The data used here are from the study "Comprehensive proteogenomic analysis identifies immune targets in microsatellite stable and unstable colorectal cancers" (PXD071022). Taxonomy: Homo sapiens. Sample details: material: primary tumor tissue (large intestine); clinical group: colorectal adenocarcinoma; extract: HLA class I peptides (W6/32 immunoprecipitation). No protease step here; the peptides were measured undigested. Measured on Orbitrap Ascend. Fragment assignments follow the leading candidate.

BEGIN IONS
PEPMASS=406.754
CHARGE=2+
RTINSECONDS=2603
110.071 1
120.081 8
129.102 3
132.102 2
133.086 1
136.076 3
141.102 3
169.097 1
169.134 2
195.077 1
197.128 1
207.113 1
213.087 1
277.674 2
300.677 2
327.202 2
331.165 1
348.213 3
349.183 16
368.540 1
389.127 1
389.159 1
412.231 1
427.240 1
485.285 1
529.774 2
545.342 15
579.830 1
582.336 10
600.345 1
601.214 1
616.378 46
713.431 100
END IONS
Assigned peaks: [(132.102, "y_1"), (545.342, "y_5"), (616.378, "y_6"), (713.431, "y_7"), (197.128, "b_2"), (348.213, "y_7-H2O++"), (169.134, "a_2"), (141.102, "PA-CO internal"), (169.097, "PA internal"), (582.336, "PAGSRL internal")]
Candidate: VPAGSRLL, probability 55%; VPASRVAL, probability 30%; something unlisted, probability 15%
Observed mass: 811.493 Da